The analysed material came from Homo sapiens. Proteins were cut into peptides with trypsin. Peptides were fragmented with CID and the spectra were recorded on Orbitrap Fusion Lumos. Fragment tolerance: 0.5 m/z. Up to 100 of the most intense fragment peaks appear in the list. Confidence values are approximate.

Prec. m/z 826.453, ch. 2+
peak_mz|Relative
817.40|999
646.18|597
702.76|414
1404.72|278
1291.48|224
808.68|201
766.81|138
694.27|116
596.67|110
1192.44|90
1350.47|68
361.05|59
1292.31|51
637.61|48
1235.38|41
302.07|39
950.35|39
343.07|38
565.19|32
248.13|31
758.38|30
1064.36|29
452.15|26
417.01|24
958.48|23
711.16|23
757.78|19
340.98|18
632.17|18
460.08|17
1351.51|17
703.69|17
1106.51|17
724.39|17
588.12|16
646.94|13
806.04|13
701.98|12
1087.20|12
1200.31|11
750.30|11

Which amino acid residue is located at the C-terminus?
T, that is, threonine.

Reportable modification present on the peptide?
Yes. To be listed: a TMTpro tag on the N-terminus.

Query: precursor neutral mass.
The expression (m/z − 1.00728) × 2 evaluates to 1650.891 Da.

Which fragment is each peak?
- 248.13: y2+
- 361.05: y3+
- 460.08: y4+
- 958.48: y8+
- 452.15: b1+
- 565.19: b2+
- 694.27: b3+
- 950.35: b5+
- 1064.36: b6+
- 1192.44: b7+
- 1291.48: b8+
- 1404.72: b9+
- 343.07: y3-H2O+
- 817.40: parent-H2O++
- 1292.31: b8+ 13C

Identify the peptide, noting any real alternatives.
[+304.2071]-FLEQQNQVLQT (confidence 0.99)

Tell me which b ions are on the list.
b1, b2, b3, b5, b6, b7, b8 and b9.

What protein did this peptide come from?
Keratin, type II cytoskeletal 2 epidermal (KRT2, P35908), residues 198 to 208; it is shared, with other genes numbering 2.

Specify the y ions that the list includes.
y2, y3, y4 and y8.